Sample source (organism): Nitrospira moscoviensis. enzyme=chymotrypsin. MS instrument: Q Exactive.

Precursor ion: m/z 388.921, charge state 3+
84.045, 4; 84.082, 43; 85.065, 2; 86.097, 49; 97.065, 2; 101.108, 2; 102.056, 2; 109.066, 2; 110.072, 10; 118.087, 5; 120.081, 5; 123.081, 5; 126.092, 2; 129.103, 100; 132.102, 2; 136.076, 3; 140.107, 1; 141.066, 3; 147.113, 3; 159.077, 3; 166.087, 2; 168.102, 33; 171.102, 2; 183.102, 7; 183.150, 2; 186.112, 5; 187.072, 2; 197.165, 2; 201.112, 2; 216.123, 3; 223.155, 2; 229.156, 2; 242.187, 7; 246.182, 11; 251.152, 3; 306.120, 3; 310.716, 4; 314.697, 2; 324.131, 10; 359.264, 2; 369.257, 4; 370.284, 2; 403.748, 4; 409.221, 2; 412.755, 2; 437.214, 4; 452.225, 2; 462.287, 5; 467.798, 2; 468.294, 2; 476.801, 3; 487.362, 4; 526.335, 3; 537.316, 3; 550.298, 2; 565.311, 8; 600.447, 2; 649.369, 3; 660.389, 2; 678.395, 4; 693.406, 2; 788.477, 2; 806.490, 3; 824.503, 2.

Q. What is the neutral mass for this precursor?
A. Neutral mass = 3 × (m/z − 1.00728) = 1163.741 Da.

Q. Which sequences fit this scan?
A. LKGEHIKIKV [confident]

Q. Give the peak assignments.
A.
imm. E-H2O	84.045
imm. K-NH3	84.082
imm. L/I	86.097
imm. K	101.108
imm. E	102.056
imm. H	110.072
y1	118.087
y2-NH3	229.156
b2	242.187
y2	246.182
internal GEH-H2O	306.120
internal GEH	324.131
y3	359.264
y6(2+)	369.257
internal KIK	370.284
b7(2+)	403.748
internal GEHI	437.214
internal KGEH	452.225
y8(2+)	462.287
y4	487.362
y9(2+)	526.335
a5	537.316
b5	565.311
y5	600.447
b6-H2O	660.389
b6	678.395
b7-H2O	788.477
b7	806.490